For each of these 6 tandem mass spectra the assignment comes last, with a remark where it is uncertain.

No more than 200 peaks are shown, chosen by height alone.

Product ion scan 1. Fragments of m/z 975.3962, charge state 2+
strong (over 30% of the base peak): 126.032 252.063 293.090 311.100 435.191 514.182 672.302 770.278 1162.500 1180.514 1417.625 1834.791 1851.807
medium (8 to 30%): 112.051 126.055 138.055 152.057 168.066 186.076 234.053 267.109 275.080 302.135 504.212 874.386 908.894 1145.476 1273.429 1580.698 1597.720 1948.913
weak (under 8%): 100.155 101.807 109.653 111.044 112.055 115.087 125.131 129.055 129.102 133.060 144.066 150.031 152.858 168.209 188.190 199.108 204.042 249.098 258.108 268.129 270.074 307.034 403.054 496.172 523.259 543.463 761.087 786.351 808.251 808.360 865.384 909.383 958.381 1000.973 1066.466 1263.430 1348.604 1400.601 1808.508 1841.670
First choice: EHKQEWNNNPAS(ph)PTMS (confidence 0.90)
Calculated monoisotopic mass: 1948.7775 Da; Precursor error: +0.2 ppm
Ions assigned: 435.19 [y4] | 770.28 [y7] | 267.11 [b2] | 523.26 [b4] | 1066.47 [b8] | 1180.51 [b9] | 1348.60 [b11] | 504.21 [y5-H3PO4] | 672.30 [y7-H3PO4] | 786.35 [y8-H3PO4] | 249.10 [b2-H2O] | 1162.50 [b9-H2O] | 1417.63 [b12-H3PO4] | 808.36 [b14-H3PO4^2+]

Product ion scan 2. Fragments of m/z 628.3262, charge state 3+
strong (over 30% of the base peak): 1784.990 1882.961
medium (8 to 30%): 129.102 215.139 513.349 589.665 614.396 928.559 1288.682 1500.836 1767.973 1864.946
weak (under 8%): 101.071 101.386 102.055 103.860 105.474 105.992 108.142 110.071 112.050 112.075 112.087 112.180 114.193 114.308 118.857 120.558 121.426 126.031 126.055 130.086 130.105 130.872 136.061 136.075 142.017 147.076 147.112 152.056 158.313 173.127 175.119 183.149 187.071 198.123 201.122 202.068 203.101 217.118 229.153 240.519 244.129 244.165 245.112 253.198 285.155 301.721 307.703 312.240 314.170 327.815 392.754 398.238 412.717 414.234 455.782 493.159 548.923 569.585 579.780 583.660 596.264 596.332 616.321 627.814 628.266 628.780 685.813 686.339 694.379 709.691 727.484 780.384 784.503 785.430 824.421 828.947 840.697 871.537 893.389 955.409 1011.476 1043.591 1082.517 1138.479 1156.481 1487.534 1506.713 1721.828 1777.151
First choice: KSS(ph)LVGSTDGSGLTPIKR (confidence 0.80); alternatively KS(ph)SLVGSTDGSGLTPIKR (confidence 0.20)
Ions assigned (best match): 175.12 [y1] | 513.35 [y4] | 614.40 [y5] | 307.70 [y5^2+] | 727.48 [y6] | 784.50 [y7] | 392.75 [y7^2+] | 871.54 [y8] | 928.56 [y9] | 1043.59 [y10] | 1288.68 [y13] | 694.38 [y14^2+] | 1500.84 [y15] | 955.41 [b9] | 1156.48 [b12] | 685.81 [b14^2+] | 785.43 [y16-H3PO4^2+] | 828.95 [y17-H3PO4^2+] | 198.12 [b2-H2O] | 285.16 [b3-H3PO4] | 398.24 [b4-H3PO4] | 1138.48 [b12-H2O] | 1882.96 [prec] | 244.13 [int VGS] | 112.09 [imm(R-NH3)]

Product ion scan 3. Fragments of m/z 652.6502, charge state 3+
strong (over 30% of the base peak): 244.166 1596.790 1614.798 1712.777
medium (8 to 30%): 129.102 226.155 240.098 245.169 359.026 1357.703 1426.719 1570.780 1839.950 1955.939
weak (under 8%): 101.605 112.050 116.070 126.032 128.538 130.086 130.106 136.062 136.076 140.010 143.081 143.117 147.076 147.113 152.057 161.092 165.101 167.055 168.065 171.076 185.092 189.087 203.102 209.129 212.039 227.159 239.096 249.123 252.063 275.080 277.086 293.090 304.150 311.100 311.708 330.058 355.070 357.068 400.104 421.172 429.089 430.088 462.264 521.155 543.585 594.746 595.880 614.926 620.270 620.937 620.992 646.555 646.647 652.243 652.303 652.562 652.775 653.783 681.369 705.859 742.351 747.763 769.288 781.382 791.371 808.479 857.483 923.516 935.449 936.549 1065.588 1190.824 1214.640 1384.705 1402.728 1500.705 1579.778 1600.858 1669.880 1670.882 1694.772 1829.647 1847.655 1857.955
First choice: STS(ph)YEEKKPEKIPDPK (confidence 0.60); alternatively S(ph)TSYEEKKPEKIPDPK (confidence 0.25); alternatively other (confidence 0.15)
Ions assigned (best match): 147.11 [y1] | 244.17 [y2] | 923.52 [y8] | 462.26 [y8^2+] | 1600.86 [y13] | 189.09 [b2] | 1500.71 [b12] | 1712.78 [b14] | 129.10 [y1-H2O] | 130.09 [y1-NH3] | 226.16 [y2-H2O] | 1669.88 [y14-H3PO4] | 171.08 [b2-H2O] | 421.17 [b4-H3PO4] | 935.45 [b8-H3PO4] | 1402.73 [b12-H3PO4] | 1614.80 [b14-H3PO4] | 1694.77 [b14-H2O] | 161.09 [a2] | 646.65 [prec-H2O^3+] | 1955.94 [prec] | 136.08 [imm(Y)] | 130.11 [y1-H2O iso1] | 227.16 [y2-H2O iso1] | 245.17 [y2 iso1]

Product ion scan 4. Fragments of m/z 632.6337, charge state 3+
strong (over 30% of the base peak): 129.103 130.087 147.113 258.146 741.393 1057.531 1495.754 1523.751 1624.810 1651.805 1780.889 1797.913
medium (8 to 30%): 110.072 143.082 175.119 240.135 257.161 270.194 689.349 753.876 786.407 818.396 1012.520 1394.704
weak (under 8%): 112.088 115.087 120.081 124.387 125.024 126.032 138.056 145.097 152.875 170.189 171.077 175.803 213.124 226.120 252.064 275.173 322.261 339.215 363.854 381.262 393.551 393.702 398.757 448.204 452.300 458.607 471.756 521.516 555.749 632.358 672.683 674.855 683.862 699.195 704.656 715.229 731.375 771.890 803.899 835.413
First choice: RLS(ph)LSSDDRPPSTEQK (confidence 0.75); alternatively RLSLS(ph)SDDRPPSTEQK (confidence 0.15); alternatively RLSLSS(ph)DDRPPSTEQK (confidence 0.10)
Ions assigned (best match): 147.11 [y1] | 275.17 [y2] | 689.35 [y6] | 786.41 [y7] | 393.70 [y7^2+] | 471.76 [y8^2+] | 1057.53 [y9] | 270.19 [b2] | 555.75 [b9^2+] | 129.10 [y1-H2O] | 130.09 [y1-NH3] | 257.16 [y2-H2O] | 258.15 [y2-NH3] | 339.22 [b3-H3PO4] | 452.30 [b4-H3PO4] | 741.39 [b7-H3PO4] | 1012.52 [b9-H3PO4] | 1394.70 [b13-H3PO4] | 1523.75 [b14-H3PO4] | 1651.81 [b15-H3PO4] | 112.09 [imm(R-NH3)]

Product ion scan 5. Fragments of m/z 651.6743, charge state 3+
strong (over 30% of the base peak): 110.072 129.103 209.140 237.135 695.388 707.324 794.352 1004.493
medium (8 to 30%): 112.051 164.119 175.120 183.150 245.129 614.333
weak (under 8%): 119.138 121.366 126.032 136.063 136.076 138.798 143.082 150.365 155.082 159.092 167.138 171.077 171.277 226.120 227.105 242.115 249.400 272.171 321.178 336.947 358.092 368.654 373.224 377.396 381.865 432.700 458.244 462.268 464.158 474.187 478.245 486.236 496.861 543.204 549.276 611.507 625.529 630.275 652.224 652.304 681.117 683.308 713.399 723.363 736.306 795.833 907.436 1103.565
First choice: HVPGSPFKVPISPSSDSSK (confidence 0.90)
Calculated monoisotopic mass: 1952.0003 Da; Precursor error: +0.4 ppm
Ions assigned: 321.18 [y3] | 707.32 [y7] | 794.35 [y8] | 907.44 [y9] | 1004.49 [y10] | 1103.57 [y11] | 237.14 [b2] | 478.25 [b5] | 129.10 [y1-H2O] | 209.14 [a2] | 155.08 [int PG] | 242.12 [int PGS] | 245.13 [int PF] | 373.22 [int PFK] | 474.19 [int PSSDS] | 486.24 [int PGSPF] | 614.33 [int PGSPFK] | 110.07 [imm(H)]

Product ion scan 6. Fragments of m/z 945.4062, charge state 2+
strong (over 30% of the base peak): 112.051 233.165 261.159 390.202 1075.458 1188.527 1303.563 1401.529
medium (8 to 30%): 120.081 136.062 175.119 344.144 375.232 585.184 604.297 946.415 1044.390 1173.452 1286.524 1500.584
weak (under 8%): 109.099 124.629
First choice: IFEVDIES(ph)DEEETVR (confidence 0.95)
Calculated monoisotopic mass: 1888.7979 Da; Precursor error: -0.0 ppm
Ions assigned: 175.12 [y1] | 375.23 [y3] | 1044.39 [y8] | 1173.45 [y9] | 1286.52 [y10] | 1401.53 [y11] | 1500.58 [y12] | 261.16 [b2] | 390.20 [b3] | 604.30 [b5] | 1075.46 [y9-H3PO4] | 1188.53 [y10-H3PO4] | 1303.56 [y11-H3PO4] | 233.17 [a2] | 344.14 [int EVD] | 120.08 [imm(F)]

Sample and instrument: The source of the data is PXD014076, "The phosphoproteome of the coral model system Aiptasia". Derived from Exaiptasia diaphana. Phosphoproteomics of the sea anemone Aiptasia comparing aposymbiotic (symbiont-free) and symbiotic anemones. Enzyme used for proteolysis: trypsin. Processing: isotope clusters collapsed and converted to charge 1; other peaks left as measured.